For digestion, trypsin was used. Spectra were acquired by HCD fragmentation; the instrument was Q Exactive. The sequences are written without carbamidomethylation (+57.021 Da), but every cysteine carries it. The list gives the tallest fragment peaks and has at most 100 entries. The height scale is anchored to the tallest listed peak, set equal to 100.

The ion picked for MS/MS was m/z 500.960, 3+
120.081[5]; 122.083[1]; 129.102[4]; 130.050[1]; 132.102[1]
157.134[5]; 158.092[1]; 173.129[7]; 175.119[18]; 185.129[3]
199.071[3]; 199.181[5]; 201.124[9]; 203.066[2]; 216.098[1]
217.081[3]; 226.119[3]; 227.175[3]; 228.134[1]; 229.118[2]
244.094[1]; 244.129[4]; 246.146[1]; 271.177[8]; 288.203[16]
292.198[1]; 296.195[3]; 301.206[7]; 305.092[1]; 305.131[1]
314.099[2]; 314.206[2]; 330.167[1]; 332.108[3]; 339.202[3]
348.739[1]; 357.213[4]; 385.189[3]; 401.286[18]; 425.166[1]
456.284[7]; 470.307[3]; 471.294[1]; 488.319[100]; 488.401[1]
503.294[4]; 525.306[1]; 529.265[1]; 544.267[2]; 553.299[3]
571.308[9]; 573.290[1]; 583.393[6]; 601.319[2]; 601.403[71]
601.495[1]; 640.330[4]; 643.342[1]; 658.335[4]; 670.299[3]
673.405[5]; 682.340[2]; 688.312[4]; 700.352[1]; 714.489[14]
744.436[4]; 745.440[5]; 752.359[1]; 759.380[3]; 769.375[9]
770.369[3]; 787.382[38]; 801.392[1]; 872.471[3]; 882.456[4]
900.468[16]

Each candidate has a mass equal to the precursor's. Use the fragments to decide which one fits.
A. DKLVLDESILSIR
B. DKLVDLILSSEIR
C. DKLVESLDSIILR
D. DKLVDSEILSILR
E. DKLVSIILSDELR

D

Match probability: 99%
Fragment assignments: 175.119 -> y1, 288.203 -> y2, 401.286 -> y3, 488.319 -> y4, 601.403 -> y5, 301.206 -> y5^2+, 714.489 -> y6, 244.129 -> b2, 357.213 -> b3, 456.284 -> b4, 571.308 -> b5, 658.335 -> b6, 787.382 -> b7, 900.468 -> b8, 158.092 -> y1-NH3, 271.177 -> y2-NH3, 470.307 -> y4-H2O, 471.294 -> y4-NH3, 583.393 -> y5-H2O, 292.198 -> y5-H2O^2+, 348.739 -> y6-H2O^2+, 226.119 -> b2-H2O, 339.202 -> b3-H2O, 553.299 -> b5-H2O, 640.330 -> b6-H2O, 769.375 -> b7-H2O, 385.189 -> b7-H2O^2+, 882.456 -> b8-H2O, 872.471 -> a8, 173.129 -> internal LS-CO, 199.071 -> internal SE-H2O, 199.181 -> internal IL-CO, 201.124 -> internal LS, 203.066 -> internal DS, 217.081 -> internal SE, 227.175 -> internal IL, 296.195 -> internal ILS-H2O, 314.099 -> internal DSE-H2O, 314.206 -> internal ILS, 330.167 -> internal SEI, 332.108 -> internal DSE